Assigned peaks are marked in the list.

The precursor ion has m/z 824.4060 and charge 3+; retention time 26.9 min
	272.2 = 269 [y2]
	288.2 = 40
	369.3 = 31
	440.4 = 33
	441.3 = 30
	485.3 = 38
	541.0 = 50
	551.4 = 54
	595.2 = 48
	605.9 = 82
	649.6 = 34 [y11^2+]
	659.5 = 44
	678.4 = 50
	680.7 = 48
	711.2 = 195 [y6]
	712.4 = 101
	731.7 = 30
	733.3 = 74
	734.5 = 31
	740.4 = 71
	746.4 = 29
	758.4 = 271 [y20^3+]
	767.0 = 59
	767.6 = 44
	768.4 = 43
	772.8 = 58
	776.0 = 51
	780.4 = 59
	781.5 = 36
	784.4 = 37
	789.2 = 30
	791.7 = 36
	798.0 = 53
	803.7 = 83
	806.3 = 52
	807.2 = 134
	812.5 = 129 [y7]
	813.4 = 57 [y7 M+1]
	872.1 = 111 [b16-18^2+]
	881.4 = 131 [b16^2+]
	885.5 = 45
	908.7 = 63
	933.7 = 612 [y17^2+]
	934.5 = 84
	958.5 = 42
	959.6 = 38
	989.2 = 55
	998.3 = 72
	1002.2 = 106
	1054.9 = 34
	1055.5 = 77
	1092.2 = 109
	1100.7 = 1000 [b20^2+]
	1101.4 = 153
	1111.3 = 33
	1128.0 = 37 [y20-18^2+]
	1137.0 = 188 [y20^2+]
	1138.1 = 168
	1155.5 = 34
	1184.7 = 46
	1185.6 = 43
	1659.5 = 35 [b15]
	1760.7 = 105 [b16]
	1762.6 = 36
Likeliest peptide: VVYDEPTPDGTKEEVTPNLDPR 90%
Formula: C107H167N27O40; Calculated mass: 2470.1864 Da; Intensity explained: 52%; Bonds covered: 6 of 21; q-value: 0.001; Taxon: Trypanosoma brucei; Measured neutral mass: 2470.196 Da; Residues the ladder does not order: Y3-E5, P6-T11, K12-V15, P17-D20, P21-R22

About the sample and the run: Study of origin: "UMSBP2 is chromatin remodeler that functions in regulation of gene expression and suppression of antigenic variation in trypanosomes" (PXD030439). Species: Trypanosoma brucei. Sample details: material: cell lysate; treatment: affinity pull-down with TbUMSBP2 bait; extract: high-salt eluate, SDS-PAGE gel band, tryptic digest. Cleavage enzyme: trypsin. Mass spectrometer: LTQ Orbitrap. Fragmentation method: CID. Expect fragment mass errors of up to 0.5 m/z.